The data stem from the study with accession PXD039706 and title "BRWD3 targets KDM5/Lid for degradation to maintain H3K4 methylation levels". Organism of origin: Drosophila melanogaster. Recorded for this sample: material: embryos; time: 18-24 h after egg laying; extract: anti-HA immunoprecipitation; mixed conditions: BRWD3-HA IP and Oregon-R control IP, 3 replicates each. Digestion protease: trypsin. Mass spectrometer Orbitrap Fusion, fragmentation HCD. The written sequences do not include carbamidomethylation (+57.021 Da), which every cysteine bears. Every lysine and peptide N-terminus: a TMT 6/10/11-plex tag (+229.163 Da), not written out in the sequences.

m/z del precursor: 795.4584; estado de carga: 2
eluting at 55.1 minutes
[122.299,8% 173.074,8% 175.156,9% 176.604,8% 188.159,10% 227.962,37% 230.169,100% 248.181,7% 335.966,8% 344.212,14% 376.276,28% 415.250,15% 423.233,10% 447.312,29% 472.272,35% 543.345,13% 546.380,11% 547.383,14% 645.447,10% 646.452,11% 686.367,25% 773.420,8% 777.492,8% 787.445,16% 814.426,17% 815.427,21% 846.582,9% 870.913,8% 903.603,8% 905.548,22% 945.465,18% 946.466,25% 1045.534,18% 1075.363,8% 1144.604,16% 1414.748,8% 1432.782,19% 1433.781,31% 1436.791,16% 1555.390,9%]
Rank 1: NAGVDGAMVVAK [confident]
Modifications: only the fixed ones
Elemental formula: C63[13C]8H122N16[15N]2O20S
Precursor error: +0.6 ppm
Explained intensity: 44%
Bonds covered: 9 of 11
Ions assigned: 376.276 [y1], 447.312 [y2], 546.380 [y3], 645.447 [y4], 344.212 [b1], 415.250 [b2], 472.272 [b3], 686.367 [b5], 814.426 [b7], 945.465 [b8], 230.169 [tag ion]